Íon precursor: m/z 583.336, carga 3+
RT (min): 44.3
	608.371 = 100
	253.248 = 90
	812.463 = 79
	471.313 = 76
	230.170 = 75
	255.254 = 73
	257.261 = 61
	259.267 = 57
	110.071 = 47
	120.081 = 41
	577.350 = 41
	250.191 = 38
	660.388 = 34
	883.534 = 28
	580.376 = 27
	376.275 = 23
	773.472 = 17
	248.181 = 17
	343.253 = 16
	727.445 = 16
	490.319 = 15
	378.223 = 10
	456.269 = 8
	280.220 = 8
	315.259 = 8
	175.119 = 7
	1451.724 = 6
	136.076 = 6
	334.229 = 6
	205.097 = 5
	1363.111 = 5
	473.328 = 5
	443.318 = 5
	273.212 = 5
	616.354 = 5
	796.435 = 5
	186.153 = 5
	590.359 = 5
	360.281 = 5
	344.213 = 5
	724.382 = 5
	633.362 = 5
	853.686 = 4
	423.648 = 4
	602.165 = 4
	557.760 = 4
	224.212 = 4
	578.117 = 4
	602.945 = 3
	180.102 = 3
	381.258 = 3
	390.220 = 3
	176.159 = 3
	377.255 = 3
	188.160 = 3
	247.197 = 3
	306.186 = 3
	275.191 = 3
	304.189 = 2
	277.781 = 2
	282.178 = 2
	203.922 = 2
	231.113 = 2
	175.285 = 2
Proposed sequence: (+229.16)-LQHFGVIM(+15.99)SNK(+229.16)
Posterior probability: 0.99
PTMs: a TMT 6/10/11-plex tag on the N-terminus, oxidation on M8 and a TMT 6/10/11-plex tag on K11
Formula: C73[13C]8H132N18[15N]2O20S
Theoretical neutral mass: 1746.9857 Da
Intensity explained: 55%
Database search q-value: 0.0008
Source protein: Protein-L-isoaspartate O-methyltransferase (KIW84_053486, A0A9D4WQK1)
Residues: 80-90
Protein's organism: Pisum sativum
Residues the ladder does not order: none
Fragment matches: 376.275 -> y1+ | 490.319 -> y2+ | 577.350 -> y3+ | 724.382 -> y4+ | 343.253 -> b1+ | 471.313 -> b2+ | 608.371 -> b3+ | 378.223 -> b4++ | 812.463 -> b5+ | 456.269 -> b6++ | 660.388 -> y4-CH4SO+ | 773.472 -> y5-CH4SO+ | 590.359 -> b3-H2O+ | 315.259 -> a1+ | 443.318 -> a2+ | 580.376 -> a3+ | 205.097 -> int(FG) | 110.071 -> immonium H | 120.081 -> immonium F | 230.170 -> whole tag

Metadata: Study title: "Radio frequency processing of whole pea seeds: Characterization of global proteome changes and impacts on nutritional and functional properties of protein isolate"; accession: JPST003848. Organism(s): Lathyrus oleraceus subsp. oleraceus. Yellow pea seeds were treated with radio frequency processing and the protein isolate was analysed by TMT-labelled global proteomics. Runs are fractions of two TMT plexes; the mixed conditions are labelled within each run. Experimental condition: material: seed protein isolate. Digestion enzyme: trypsin. What were the spectra measured on? Q Exactive.